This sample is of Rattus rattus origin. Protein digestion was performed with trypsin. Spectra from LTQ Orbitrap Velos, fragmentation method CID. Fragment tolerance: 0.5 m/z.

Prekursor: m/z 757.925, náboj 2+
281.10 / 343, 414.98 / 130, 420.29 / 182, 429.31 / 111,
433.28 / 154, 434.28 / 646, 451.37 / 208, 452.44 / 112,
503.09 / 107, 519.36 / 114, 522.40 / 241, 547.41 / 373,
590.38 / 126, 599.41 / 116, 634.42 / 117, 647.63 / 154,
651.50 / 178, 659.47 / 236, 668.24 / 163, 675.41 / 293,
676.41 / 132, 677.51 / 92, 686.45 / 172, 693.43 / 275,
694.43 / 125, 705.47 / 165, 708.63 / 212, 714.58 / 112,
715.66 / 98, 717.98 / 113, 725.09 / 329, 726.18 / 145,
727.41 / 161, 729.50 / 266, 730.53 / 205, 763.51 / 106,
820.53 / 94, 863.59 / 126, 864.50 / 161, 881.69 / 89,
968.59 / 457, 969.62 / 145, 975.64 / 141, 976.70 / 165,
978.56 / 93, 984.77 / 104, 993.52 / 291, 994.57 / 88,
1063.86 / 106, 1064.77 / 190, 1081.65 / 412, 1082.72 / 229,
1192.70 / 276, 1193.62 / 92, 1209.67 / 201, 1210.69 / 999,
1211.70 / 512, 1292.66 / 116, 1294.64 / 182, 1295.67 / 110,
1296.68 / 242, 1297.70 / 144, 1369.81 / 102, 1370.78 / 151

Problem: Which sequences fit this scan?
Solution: (+304.21)-EISETEAK(+304.21)
Match probability: 0.99

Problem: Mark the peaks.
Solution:
y1	451.37
y2	522.40
y3	651.50
y6	968.59
y7	1081.65
b1	434.28
b2	547.41
b3	634.42
b4	763.51
b5	864.50
b6	993.52
b6-H2O	975.64
a2	519.36
y6 M+1	969.62
b6 M+1	994.57
y7 M+1	1082.72

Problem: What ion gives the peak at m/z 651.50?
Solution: The m/z 651.50 peak is y3, meaning the last 3 residues (EAK), charge 1+.

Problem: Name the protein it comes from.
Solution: Transcription factor binding to IGHM enhancer 3 (Tfe3, D3ZAW6, Rattus norvegicus), residues 331 to 338; number of other genes with the same peptide: 1.

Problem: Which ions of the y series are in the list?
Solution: y1, y2, y3, y6 and y7.

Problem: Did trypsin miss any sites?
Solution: No, none.